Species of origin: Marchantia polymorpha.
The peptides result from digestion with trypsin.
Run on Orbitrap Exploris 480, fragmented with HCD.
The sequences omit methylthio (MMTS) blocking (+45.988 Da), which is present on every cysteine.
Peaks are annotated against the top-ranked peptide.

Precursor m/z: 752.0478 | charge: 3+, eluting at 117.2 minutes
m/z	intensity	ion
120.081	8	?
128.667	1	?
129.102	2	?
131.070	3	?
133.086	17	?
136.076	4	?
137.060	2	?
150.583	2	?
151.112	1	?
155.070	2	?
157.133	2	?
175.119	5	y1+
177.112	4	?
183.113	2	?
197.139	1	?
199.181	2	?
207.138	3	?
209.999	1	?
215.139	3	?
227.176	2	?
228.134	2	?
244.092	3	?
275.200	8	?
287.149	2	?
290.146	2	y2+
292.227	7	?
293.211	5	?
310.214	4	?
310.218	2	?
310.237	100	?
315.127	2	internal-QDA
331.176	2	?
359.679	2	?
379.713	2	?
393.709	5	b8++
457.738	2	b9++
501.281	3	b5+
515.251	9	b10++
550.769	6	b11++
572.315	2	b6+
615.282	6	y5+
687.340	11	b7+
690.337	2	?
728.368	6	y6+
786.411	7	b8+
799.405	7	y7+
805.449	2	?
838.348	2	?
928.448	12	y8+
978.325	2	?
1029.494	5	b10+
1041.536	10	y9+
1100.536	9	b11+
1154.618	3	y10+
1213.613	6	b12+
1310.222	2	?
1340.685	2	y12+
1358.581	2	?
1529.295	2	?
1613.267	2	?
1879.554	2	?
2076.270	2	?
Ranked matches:
1. RGSTVADVQDALLEAITSHDR (prob. 99%)
PTMs: none
Chemical formula: C93H156N30O35
Calculated mass: 2253.1349 Da
Explained intensity: 36%
Cleavages seen: 14 of 20
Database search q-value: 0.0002
Residues the ladder does not order: R1-V5, T17-H19